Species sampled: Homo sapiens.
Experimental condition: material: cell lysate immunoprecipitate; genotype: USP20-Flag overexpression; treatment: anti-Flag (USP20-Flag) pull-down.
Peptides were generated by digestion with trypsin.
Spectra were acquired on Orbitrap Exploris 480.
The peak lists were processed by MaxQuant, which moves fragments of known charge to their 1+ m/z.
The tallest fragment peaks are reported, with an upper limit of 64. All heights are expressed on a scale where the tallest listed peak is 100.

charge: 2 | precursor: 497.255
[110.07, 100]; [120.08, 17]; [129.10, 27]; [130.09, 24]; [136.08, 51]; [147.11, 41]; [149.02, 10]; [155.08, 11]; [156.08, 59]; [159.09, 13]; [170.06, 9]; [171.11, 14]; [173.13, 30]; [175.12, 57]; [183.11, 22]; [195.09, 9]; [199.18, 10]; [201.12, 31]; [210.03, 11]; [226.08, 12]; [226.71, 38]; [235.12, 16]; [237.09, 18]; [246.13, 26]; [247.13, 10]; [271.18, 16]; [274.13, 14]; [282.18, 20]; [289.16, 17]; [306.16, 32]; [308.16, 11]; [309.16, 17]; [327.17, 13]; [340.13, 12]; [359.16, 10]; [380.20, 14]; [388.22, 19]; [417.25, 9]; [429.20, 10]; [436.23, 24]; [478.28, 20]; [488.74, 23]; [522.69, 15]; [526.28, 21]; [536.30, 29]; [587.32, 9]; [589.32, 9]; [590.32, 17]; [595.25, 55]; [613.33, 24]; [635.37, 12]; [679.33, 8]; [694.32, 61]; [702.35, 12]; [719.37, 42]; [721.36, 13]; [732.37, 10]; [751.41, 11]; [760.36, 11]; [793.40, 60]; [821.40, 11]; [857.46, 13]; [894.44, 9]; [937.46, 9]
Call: VTVVSSDMR (prob. 0.99)
Chemical formula: C40H72N12O15S | Matched intensity: 28% | Bond coverage: 6 of 8 | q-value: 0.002 | Source protein: Protein arginine N-methyltransferase 5 (PRMT5, O14744) | Protein's organism: Homo sapiens | Precursor neutral mass: 992.495 Da | Order taken from the database: S5-D7
What each peak is: a2 = 173.13; y1 = 175.12; b2-H2O = 183.11; b2 = 201.12; b3-H2O = 282.18; y2 = 306.16; prec-NH3++ = 488.74; y5 = 595.25; y6 = 694.32; y7 = 793.40; y8 = 894.44